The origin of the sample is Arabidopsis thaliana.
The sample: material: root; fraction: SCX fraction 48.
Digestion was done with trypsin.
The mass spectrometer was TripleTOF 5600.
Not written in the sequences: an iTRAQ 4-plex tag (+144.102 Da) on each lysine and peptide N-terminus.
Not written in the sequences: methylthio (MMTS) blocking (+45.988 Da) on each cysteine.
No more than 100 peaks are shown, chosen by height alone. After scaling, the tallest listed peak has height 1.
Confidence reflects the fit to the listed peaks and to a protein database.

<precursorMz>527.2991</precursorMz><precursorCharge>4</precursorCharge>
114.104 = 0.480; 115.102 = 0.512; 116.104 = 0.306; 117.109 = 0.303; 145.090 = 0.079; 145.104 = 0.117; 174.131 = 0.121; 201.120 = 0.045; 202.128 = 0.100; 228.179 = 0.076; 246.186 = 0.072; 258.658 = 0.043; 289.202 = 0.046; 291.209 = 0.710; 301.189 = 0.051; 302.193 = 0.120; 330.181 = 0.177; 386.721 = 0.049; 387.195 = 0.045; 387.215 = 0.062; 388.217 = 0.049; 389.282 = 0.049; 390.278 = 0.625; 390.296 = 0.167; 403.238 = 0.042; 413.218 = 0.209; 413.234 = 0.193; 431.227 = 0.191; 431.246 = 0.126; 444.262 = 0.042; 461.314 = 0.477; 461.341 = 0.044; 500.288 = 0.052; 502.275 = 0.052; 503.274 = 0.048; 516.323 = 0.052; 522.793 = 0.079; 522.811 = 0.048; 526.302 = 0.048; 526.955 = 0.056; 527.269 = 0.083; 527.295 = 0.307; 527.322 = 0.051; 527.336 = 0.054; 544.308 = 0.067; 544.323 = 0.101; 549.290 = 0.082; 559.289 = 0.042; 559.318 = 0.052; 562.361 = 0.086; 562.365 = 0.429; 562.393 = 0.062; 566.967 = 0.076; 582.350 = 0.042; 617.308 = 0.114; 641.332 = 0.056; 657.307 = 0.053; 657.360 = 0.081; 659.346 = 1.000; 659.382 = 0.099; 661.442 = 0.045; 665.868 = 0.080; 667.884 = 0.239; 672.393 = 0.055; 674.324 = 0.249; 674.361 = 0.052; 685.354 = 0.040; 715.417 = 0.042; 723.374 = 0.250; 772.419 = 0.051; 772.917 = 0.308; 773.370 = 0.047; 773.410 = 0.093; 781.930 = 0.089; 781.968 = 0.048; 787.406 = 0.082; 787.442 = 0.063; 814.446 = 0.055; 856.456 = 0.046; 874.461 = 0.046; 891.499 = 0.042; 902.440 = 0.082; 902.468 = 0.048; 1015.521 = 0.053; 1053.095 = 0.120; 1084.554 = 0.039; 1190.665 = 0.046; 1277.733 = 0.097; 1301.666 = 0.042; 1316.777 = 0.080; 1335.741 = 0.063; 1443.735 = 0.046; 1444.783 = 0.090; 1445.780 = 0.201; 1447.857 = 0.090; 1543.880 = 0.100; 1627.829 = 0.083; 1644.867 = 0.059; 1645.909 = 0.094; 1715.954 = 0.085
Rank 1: GQTIDIGNKDDVTAVK, very high
PTMs: only the fixed ones
Precursor error: -1.0 ppm
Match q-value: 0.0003
Residues the ladder does not order: Q2-T3
Explained peaks:
reporter: 114.104
reporter: 115.102
reporter: 116.104
reporter: 117.109
b1: 202.128
y1: 291.209
a2: 302.193
y2: 390.278
a3: 403.238
b3-H2O: 413.234
y3: 461.314
internal NKD: 502.275
a4: 516.323
prec-H2O++++: 522.793
prec++++: 527.295
b4: 544.323
y13+++: 559.318
y4: 562.365
y8++: 582.350
b5-H2O: 641.332
b10-NH3++: 657.360
b5: 659.346
y5: 661.442
b10++: 665.868
y10++: 667.884
y11-H2O++: 715.417
b11++: 723.374
b6: 772.419
b12++: 772.917
y12++: 781.930
y7-NH3: 874.461
y7: 891.499
y9: 1277.733
y11: 1447.857
b13-H2O: 1627.829